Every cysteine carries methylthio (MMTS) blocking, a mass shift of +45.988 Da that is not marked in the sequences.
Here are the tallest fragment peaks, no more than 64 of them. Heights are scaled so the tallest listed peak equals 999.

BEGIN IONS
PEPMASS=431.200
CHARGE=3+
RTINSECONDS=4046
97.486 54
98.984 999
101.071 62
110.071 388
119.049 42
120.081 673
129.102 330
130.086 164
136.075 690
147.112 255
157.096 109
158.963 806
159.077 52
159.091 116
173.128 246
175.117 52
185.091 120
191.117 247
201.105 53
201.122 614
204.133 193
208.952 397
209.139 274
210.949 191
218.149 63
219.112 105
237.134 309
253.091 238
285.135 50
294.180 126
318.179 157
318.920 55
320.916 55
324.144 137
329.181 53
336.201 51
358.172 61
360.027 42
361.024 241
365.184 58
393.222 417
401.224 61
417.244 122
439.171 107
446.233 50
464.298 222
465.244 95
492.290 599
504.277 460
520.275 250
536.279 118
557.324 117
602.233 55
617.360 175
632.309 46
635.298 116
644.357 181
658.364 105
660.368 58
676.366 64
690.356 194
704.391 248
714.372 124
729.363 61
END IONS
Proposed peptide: YWHDPGAFNGK (99%)
PTMs: none; Intensity explained: 27%; Cleavages seen: 6 of 10; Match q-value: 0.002; Source protein: General amino acid permease AGP1 (AGP1, P25376); Location: 296-306; Neutral mass: 1290.578 Da
Matched peaks: y1 at 147.11 | y2 at 204.13 | y3 at 318.18 | y4 at 465.24 | y5 at 536.28 | y7 at 690.36 | b4 at 602.23 | y1-H2O at 129.10 | y1-NH3 at 130.09 | int WHD at 439.17 | immonium H at 110.07 | immonium F at 120.08 | immonium Y at 136.08 | immonium W at 159.09

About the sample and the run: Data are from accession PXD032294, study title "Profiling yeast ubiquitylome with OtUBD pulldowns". Organism of origin: Saccharomyces cerevisiae. The sample: material: whole cell lysate, affinity pulldown eluate; medium: YPD; time: mid-exponential phase. Digestion was done with trypsin. Note that the instrument was Q Exactive.